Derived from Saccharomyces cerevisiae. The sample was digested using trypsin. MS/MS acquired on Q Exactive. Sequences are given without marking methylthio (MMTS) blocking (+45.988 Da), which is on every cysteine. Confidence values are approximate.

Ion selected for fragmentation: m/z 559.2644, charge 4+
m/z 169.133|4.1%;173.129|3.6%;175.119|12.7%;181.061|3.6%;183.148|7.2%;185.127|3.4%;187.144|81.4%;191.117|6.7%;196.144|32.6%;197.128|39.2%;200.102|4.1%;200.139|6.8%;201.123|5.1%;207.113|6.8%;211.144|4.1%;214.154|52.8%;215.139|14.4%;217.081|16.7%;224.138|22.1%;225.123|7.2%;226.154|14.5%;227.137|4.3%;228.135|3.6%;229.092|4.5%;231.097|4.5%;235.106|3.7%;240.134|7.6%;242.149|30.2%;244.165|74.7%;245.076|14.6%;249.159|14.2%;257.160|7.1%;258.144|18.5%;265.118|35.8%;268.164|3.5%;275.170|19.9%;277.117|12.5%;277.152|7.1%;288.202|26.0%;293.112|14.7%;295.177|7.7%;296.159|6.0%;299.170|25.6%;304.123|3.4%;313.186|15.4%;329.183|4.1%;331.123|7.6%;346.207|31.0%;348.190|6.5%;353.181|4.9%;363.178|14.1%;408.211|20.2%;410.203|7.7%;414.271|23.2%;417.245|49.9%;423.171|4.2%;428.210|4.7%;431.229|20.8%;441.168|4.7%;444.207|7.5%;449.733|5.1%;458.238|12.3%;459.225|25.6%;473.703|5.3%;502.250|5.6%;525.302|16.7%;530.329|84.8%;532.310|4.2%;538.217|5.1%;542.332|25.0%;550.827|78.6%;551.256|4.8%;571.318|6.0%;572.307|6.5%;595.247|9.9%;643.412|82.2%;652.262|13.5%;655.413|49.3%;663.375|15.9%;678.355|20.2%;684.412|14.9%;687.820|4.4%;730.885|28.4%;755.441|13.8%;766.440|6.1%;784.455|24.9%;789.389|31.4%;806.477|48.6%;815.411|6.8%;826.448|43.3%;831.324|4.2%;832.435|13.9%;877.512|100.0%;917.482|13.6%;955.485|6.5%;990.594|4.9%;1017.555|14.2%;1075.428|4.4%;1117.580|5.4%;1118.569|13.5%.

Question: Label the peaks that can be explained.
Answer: 217.081 [a2], 226.154 [y2-H2O], 227.137 [y2-NH3], 244.165 [y2], 245.076 [b2], 414.271 [y4], 423.171 [b7++], 473.703 [b8++], 525.302 [y5-NH3], 538.217 [b9++], 542.332 [y5], 595.247 [b10++], 652.262 [b11++], 655.413 [y6], 766.440 [y7-H2O], 784.455 [y7], 1075.428 [b9]

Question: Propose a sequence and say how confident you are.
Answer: DEGKHYDTENNFEIQGLPK, confident, 99%

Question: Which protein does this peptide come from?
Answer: Copper transport protein CTR1 (CTR1, P49573), residues 201 to 219.

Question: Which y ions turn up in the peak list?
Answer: y2, y4, y5, y6 and y7.

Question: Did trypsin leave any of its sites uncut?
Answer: Cleavage did not occur after K4; the total is 1.

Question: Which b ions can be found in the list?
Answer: b2, b7, b8, b9, b10 and b11.